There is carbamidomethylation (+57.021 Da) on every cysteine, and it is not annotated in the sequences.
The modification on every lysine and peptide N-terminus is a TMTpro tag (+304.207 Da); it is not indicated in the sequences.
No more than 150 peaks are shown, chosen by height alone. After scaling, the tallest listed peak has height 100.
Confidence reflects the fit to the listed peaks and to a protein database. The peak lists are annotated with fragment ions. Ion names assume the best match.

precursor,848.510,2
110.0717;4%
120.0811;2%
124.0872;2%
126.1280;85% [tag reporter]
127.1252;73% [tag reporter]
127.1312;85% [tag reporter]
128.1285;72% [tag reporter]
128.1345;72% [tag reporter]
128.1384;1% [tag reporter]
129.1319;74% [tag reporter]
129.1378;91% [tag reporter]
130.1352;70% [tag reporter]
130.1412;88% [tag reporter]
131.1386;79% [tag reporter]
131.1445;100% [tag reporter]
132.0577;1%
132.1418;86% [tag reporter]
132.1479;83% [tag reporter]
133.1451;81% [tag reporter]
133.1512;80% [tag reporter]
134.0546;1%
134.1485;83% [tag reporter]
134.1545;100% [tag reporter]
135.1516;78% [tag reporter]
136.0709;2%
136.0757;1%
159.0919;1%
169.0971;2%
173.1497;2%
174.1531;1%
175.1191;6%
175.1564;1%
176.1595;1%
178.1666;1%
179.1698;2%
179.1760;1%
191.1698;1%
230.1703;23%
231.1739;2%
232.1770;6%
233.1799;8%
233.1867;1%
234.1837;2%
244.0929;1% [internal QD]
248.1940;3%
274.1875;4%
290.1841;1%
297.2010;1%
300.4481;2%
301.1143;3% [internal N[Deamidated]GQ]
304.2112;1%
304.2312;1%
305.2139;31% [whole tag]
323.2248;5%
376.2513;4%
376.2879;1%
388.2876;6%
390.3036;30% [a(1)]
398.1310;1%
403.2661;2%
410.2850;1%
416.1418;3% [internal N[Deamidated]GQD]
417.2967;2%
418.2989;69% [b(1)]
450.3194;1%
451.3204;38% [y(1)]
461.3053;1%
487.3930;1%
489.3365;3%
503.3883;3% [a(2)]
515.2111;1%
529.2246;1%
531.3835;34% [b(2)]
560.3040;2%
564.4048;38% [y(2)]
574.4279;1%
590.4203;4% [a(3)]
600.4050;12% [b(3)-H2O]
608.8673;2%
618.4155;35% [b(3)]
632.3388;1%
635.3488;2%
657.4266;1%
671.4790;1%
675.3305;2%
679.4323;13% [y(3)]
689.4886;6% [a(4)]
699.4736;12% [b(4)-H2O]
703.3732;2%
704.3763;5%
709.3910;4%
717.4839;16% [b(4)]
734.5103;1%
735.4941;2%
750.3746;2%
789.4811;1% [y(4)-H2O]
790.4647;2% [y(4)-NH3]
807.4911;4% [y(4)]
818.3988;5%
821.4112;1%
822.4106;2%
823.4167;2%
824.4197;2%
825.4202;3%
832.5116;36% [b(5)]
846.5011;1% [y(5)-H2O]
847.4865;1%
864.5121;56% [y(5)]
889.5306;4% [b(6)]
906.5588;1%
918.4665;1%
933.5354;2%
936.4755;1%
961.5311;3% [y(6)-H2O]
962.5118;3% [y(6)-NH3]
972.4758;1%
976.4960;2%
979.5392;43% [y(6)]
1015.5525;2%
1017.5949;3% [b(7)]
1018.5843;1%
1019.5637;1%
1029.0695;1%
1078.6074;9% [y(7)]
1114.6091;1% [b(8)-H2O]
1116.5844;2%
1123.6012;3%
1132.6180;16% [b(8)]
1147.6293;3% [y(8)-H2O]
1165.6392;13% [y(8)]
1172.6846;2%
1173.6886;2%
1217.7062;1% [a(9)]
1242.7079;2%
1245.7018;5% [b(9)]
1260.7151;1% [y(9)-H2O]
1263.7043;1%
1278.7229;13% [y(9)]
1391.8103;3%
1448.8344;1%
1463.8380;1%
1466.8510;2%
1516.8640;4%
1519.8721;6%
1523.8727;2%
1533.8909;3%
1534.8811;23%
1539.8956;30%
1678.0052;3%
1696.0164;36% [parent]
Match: ILSVN[Deamidated]GQDLK
Confidence in the match: 99%
Monoisotopic mass: 1695.0064 Da
Intensity explained: 89%
Backbone bonds with an ion: 9 of 9
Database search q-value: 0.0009
From protein: Synaptojanin-2-binding protein (SYNJ2BP, P57105)
Location: 65-74
Species: Homo sapiens
Observed mass: 1695.005 Da
Order not shown by the fragments: none

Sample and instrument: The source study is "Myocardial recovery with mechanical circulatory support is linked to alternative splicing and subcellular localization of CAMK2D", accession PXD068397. The specimen is from Homo sapiens. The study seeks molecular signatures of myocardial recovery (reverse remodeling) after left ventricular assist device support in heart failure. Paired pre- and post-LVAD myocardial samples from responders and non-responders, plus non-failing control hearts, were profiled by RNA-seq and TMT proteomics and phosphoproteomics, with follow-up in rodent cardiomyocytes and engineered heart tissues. For digestion, trypsin was used. Recorded on Q Exactive HF-X. These are deconvoluted peaks, so an ion of higher charge, the precursor included, can appear at its 1+ m/z.